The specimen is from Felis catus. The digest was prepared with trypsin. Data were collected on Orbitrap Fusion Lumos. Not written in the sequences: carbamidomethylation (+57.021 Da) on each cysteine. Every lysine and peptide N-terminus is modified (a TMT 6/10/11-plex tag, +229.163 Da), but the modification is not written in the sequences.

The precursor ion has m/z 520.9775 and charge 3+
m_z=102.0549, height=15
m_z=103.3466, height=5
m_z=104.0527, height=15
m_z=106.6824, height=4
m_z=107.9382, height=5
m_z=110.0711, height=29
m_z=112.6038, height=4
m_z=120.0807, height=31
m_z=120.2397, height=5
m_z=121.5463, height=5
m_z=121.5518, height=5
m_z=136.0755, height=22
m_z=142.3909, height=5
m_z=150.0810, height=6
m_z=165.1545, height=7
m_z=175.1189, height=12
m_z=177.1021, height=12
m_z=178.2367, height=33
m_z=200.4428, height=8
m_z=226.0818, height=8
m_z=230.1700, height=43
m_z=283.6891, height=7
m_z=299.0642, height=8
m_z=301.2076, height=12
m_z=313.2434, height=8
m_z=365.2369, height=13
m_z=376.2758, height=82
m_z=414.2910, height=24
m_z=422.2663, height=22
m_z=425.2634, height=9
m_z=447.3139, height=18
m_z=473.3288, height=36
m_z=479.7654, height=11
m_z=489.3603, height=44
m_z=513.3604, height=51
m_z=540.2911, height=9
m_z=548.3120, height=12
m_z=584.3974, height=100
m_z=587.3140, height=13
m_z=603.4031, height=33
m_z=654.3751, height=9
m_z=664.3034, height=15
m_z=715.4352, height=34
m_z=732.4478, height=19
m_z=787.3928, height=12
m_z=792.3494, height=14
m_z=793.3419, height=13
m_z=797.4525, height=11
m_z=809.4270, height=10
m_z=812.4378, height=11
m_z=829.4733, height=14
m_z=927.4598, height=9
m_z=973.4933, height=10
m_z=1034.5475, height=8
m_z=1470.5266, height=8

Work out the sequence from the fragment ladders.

The 3+ precursor at m/z 520.9775 corresponds to a neutral mass of 1559.911 Da.

Reading the y ions from the C-terminus, with water plus a proton (19.018) as the start:
y1 376.2758: +357.2580 = K(+229.16)
y2 489.3603: +113.0845 = L/I
y3 603.4031: +114.0428 = N
y4 732.4478: +129.0447 = E
Subtract the last y ion from the whole peptide (MH+): 828.47 = residues not identified by this step

The b series is read from the N-terminus and starts from a proton (1.007):
b1 301.2076: +300.2003 = A with the terminal +229.16
b2 414.2910: +113.0834 = L/I
b3 513.3604: +99.0694 = V
b4 584.3974: +71.0370 = A
b5 715.4352: +131.0378 = M
b6 829.4733: +114.0381 = N

The spectrum matches ALVAMNENLK, whose calculated mass is 1559.911 Da. Telling L from I takes more than these masses.

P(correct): 0.99
Fragment assignments:
imm(E)	102.0549
imm(M)	104.0527
tag ion	230.1700
b1	301.2076
y1	376.2758
b2	414.2910
y2	489.3603
b3	513.3604
b4	584.3974
y3	603.4031
b5	715.4352
y4	732.4478
b6	829.4733